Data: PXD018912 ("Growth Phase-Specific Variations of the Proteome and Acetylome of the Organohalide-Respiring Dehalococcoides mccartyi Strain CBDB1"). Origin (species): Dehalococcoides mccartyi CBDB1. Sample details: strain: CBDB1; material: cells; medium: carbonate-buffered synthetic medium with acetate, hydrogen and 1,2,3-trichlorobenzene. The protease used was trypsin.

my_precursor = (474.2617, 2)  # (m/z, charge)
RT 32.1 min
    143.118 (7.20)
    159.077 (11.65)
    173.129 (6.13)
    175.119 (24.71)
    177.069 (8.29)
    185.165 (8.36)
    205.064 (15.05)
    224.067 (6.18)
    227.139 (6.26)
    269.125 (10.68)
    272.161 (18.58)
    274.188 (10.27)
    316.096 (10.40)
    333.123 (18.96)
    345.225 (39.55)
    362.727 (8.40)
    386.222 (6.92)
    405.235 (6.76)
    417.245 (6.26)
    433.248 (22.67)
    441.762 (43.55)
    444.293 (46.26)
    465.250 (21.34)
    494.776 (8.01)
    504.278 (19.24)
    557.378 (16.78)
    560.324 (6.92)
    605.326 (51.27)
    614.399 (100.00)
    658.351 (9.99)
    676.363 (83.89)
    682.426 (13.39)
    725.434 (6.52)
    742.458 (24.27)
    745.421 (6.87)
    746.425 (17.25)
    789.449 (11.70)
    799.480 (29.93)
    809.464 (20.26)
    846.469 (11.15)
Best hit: TGLATSIER
Confidence: 99%
Mods: none
Precursor error: +0.5 ppm
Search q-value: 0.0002
Taxon: Dehalococcoides mccartyi
Order taken from the database: I7-E8
Peak identities:
ion	m/z
y6	676.363
y5	605.326
y1	175.119
y4	504.278
b3	272.161
y7	789.449
b2	159.077
y8	846.469
y6-H2O	658.351
y7-H2O^2	386.222
y3	417.245
Another precursor seems to contribute: M(+15.99)GQGLVAVR/2 at m/z 473.76, with b2 205.064, y2 274.188, b3 333.123, y3 345.225, y4 444.293, y5 557.378, y6 614.399, y7 742.458, y8 799.480